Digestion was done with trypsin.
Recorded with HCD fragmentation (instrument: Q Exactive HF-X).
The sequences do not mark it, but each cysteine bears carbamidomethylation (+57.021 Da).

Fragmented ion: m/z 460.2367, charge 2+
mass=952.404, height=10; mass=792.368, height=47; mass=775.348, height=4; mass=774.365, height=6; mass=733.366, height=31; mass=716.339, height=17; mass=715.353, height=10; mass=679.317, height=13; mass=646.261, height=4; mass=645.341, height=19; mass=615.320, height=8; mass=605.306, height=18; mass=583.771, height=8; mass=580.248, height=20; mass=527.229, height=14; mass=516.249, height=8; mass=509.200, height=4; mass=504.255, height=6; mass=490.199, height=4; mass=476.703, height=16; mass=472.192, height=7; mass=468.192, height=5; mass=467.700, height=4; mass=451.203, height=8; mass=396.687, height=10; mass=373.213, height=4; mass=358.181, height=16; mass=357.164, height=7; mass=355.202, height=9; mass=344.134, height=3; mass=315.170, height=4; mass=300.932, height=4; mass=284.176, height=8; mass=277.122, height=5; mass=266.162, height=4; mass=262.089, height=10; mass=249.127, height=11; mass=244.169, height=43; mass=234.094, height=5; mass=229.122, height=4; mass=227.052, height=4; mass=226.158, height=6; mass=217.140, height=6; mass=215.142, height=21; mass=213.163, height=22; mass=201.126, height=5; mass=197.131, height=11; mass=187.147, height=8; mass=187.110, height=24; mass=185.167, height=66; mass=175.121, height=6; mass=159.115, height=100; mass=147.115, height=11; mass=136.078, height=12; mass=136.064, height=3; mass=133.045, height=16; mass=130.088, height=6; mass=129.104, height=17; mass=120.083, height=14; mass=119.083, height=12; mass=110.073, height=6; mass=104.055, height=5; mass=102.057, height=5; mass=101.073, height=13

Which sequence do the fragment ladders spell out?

Since the precursor at m/z 460.2367 has charge 2+, its neutral mass is 918.459 Da.

Beginning at water plus a proton (19.018), read the y ions from the C-terminus:
y1 147.115: +128.097 = K
y2 244.169: +97.054 = P
y3 373.213: +129.044 = E
y4 504.255: +131.042 = M
y5 605.306: +101.051 = T
y6 733.366: +128.060 = Q
MH+ - last y ion: 186.10 = possibly S + V (order not shown)

The b ions, taken from the N-terminus, build up from a proton (1.007):
b2 187.110: +186.103 = possibly S + V (order not shown)
b3 315.170: +128.060 = Q

Together the steps give <gap 186.103>QTMEPK, with each open stretch written as its mass.

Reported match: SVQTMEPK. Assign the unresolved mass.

The gap of 186.103 is SV, calculated 186.100.
Peptide mass: 918.448 Da (calculated).

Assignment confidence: confident, 99%
Peak identities: 147.115 [y1] | 244.169 [y2] | 373.213 [y3] | 504.255 [y4] | 605.306 [y5] | 733.366 [y6] | 187.110 [b2] | 315.170 [b3] | 129.104 [y1-H2O] | 130.088 [y1-NH3] | 226.158 [y2-H2O] | 355.202 [y3-H2O] | 715.353 [y6-H2O] | 716.339 [y6-NH3] | 358.181 [y6-H2O++] | 159.115 [a2] | 101.073 [imm. Q] | 102.057 [imm. E] | 104.055 [imm. M]